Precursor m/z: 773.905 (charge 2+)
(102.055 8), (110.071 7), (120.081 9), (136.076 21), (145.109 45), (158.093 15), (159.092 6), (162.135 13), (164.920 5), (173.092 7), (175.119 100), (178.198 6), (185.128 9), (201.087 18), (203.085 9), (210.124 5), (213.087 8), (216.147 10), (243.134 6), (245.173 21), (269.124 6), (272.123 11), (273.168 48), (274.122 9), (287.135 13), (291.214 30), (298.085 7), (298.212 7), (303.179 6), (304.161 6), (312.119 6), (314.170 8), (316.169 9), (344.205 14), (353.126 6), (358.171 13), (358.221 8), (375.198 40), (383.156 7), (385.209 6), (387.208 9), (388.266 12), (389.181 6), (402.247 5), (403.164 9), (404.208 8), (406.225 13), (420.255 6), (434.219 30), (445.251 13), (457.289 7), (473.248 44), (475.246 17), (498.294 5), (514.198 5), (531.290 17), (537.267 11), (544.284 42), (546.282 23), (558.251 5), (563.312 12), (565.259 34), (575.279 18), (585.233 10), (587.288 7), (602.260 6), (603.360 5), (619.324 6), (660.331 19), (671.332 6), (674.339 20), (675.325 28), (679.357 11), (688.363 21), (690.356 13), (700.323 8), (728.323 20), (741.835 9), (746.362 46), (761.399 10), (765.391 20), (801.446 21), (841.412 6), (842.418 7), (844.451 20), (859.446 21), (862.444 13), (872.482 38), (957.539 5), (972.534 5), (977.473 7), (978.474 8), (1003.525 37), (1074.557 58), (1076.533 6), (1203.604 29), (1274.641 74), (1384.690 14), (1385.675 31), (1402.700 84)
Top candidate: [iTRAQ4plex]-QAEAMALLAEAER (very high)
Modified residues: an iTRAQ 4-plex tag on the N-terminus
Chemical formula: C62[13C]3H111N18[15N]O22S
Explained intensity: 57%
Backbone bonds with an ion: 11 of 12
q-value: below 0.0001
Protein match: Alpha-soluble NSF attachment protein (Napa, Q9DB05)
Organism: Mus musculus
Residues whose order the peaks leave open: A9-E10
Fragment assignments: 102.055 imm(E), 145.109 intact tag, 158.093 y1-17, 173.092 internal AE-28, 175.119 y1, 185.128 internal AL, 201.087 internal AE, 203.085 internal AM, 245.173 a1, 272.123 internal AEA, 273.168 b1, 274.122 internal AMA, 287.135 y2-17, 298.212 internal ALL, 304.161 y2, 314.170 internal LAE, 316.169 internal MAL, 344.205 b2, 358.171 y3-17, 375.198 y3, 385.209 internal LAEA, 387.208 internal AMAL, 403.164 internal AEAM, 445.251 a3, 473.248 b3, 544.284 b4, 558.251 y5-17, 575.279 y5, 671.332 y6-17, 675.325 b5, 688.363 y6, 746.362 b6, 765.391 precursor-17^2, 801.446 y7, 842.418 b7-17, 859.446 b7, 872.482 y8, 972.534 b8, 1003.525 y9, 1074.557 y10, 1203.604 y11, 1274.641 y12

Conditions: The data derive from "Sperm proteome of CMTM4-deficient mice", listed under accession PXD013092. The biological source of the sample is Mus musculus. Protease: trypsin. The instrument in this experiment was Q Exactive.